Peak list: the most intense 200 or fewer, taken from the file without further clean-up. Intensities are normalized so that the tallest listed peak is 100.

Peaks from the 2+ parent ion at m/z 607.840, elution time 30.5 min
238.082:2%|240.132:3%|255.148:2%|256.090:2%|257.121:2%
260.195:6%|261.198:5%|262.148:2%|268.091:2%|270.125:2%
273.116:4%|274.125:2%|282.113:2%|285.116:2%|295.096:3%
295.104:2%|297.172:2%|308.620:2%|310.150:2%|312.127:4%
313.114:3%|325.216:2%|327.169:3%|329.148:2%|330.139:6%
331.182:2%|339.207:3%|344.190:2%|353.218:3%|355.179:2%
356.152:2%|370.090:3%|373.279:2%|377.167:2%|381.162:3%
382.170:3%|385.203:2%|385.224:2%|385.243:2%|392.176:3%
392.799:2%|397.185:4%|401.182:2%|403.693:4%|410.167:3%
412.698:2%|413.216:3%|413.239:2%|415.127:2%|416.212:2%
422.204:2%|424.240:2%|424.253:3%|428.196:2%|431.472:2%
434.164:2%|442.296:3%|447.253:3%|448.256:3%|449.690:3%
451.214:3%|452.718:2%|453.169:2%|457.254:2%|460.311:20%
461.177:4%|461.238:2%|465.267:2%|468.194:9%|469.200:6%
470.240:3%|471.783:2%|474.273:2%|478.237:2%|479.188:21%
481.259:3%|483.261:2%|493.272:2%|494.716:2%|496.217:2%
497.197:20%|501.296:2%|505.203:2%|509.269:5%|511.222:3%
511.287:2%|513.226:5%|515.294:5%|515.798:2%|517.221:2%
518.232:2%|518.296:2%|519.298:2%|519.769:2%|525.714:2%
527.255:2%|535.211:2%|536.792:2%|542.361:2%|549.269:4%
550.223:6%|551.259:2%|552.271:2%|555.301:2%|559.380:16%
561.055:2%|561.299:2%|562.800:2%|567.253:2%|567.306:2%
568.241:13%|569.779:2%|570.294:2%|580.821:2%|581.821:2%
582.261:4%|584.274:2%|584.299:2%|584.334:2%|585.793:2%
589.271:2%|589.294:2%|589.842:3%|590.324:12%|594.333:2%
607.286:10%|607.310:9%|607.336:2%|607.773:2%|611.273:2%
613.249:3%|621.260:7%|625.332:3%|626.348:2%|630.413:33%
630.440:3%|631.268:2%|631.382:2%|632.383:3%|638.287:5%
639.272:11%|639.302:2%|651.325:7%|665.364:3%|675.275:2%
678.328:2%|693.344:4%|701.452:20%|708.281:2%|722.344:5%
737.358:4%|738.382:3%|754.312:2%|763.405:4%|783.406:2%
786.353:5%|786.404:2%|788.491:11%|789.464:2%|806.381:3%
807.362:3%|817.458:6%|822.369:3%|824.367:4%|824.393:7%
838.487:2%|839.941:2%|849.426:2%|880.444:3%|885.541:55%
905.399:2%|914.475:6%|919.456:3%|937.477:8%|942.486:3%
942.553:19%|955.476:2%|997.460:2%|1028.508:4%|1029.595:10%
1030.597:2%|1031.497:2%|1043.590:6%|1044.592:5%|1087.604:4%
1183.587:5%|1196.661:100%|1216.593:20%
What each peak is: 260.195 y2, 373.279 y3, 460.311 y4, 559.380 y5, 630.413 y6, 701.452 y7, 788.491 y8, 885.541 y9, 942.553 y10, 471.783 y10^2+, 1029.595 y11, 515.294 y11^2+, 273.116 b3, 330.139 b4, 955.476 b11, 442.296 y4-H2O, 542.361 y5-NH3, 256.090 b3-NH3, 312.127 b4-H2O, 313.114 b4-NH3, 410.167 b5-NH3, 496.217 b6-H2O, 497.197 b6-NH3, 567.253 b7-H2O, 568.241 b7-NH3, 638.287 b8-H2O, 639.272 b8-NH3, 737.358 b9-H2O, 824.393 b10-H2O, 937.477 b11-H2O, 515.798 y11^2+ isotope, 1030.597 y11 isotope
Proposed sequence: QGSGPSAAVSIIK (secure)
Chemical formula: C52H91N15O18
Calculated monoisotopic mass: 1213.6667 Da
Taxon: Caulobacter vibrioides
Observed mass: 1213.665 Da
Residues whose order the peaks leave open: Q1-G2, I12-K13

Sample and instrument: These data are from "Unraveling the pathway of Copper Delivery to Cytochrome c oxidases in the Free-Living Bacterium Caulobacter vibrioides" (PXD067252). Material from Caulobacter vibrioides NA1000 was analysed. Conditions of this sample: strain: NA1000; material: whole cells. Protease used: trypsin. MS/MS acquired on timsTOF Pro.